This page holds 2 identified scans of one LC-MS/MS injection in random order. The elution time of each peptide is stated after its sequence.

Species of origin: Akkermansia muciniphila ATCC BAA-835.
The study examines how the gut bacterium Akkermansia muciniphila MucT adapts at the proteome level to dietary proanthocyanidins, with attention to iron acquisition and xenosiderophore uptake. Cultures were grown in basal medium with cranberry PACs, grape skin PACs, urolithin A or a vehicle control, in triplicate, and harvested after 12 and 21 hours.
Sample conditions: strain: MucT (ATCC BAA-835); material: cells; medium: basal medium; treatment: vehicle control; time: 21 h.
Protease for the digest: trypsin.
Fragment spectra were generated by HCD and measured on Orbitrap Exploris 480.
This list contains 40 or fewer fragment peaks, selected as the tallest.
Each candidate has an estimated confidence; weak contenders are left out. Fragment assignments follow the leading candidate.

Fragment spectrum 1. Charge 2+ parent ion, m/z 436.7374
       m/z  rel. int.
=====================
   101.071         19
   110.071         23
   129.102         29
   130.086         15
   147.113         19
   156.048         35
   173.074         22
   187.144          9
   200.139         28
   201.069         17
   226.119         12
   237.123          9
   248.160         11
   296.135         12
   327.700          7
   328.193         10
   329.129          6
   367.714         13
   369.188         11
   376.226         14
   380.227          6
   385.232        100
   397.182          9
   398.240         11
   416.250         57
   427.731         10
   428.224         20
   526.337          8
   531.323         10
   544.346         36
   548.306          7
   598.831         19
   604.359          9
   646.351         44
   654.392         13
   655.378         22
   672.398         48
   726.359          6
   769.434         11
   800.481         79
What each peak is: {"imm. Q": 101.071, "y1-H2O": 129.102, "y1-NH3": 130.086, "y1": 147.113, "a2": 173.074, "b2": 201.069, "int PQ": 226.119, "y2": 248.160, "y6-H2O++": 327.700, "y6-NH3++": 328.193, "b3": 329.129, "y7-H2O++": 376.226, "y7++": 385.232, "y4-H2O": 398.240, "y4": 416.250, "precursor-H2O++": 427.731, "precursor-NH3++": 428.224, "y5-H2O": 526.337, "y5": 544.346, "y6-H2O": 654.392, "y6-NH3": 655.378, "y6": 672.398, "b7": 726.359}
Match: CPQKPATK
Estimated confidence: 99%
Other contenders: nothing close
Retention time: 11.1 min

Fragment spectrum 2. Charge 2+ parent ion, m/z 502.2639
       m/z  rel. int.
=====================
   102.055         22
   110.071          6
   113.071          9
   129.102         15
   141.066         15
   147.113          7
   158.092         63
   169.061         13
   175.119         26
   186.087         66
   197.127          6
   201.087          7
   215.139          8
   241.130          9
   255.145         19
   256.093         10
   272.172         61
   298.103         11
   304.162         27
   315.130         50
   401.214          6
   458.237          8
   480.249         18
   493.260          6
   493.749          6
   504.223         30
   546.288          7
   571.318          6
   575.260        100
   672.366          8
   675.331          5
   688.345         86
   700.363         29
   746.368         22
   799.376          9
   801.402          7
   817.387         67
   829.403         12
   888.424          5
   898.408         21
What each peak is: {"imm. E": 102.055, "y1-NH3": 158.092, "y1": 175.119, "b2-NH3": 241.130, "y2": 304.162, "b4": 458.237, "precursor-H2O++": 493.260, "precursor-NH3++": 493.749, "y4": 546.288, "b5": 571.318, "a6": 672.366, "y5": 675.331, "b6": 700.363, "y6": 746.368, "b7": 829.403}
Match: TRAELEER
Estimated confidence: 99%
Other contenders: nothing close
Retention time: 13.4 min